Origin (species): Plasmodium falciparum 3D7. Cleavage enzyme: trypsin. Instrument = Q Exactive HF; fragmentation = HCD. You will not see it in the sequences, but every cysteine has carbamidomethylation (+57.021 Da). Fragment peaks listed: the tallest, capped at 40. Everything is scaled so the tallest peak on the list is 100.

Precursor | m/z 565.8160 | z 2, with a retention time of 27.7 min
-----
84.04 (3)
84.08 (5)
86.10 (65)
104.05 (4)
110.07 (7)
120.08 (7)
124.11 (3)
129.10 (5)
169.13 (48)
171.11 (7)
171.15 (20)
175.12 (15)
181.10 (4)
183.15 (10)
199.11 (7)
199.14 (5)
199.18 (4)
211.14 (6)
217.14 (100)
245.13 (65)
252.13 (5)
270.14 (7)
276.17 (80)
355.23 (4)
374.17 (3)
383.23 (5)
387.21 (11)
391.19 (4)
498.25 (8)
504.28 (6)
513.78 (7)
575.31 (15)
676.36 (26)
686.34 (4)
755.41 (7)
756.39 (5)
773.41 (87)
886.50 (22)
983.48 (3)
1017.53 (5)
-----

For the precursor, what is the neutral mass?
Taking the proton mass 1.00728 off the m/z and then multiplying by 2 gives 1129.617 Da.

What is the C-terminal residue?
Arginine, R.

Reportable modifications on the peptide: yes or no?
No reportable modification.

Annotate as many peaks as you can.
  86.10 immonium L/I
  104.05 immonium M
  171.11 internal PT-28
  175.12 y1
  181.10 internal PT-18
  183.15 internal LP-28
  199.11 internal PT
  211.14 internal LP
  217.14 a2
  245.13 b2
  252.13 internal PTA-18
  270.14 internal PTA
  276.17 y2
  374.17 y3-17
  383.23 internal LPTA
  387.21 y7^2+
  391.19 y3
  498.25 internal PTAID
  504.28 y4
  575.31 y5
  676.36 y6
  755.41 y7-18
  756.39 y7-17
  773.41 y7
  886.50 y8
  1017.53 y9

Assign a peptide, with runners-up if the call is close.
IMLPTAIDTR [0.99]

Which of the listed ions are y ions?
y1, y2, y3, y4, y5, y6, y7, y8 and y9.

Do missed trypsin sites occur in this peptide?
The peptide contains none.

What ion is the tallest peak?
The annotation at m/z 217.14 is a2, which stands for the first 2 residues (IM), charge 1+, minus CO.

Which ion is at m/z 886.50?
m/z 886.50 represents y8, namely the last 8 residues (LPTAIDTR), charge 1+.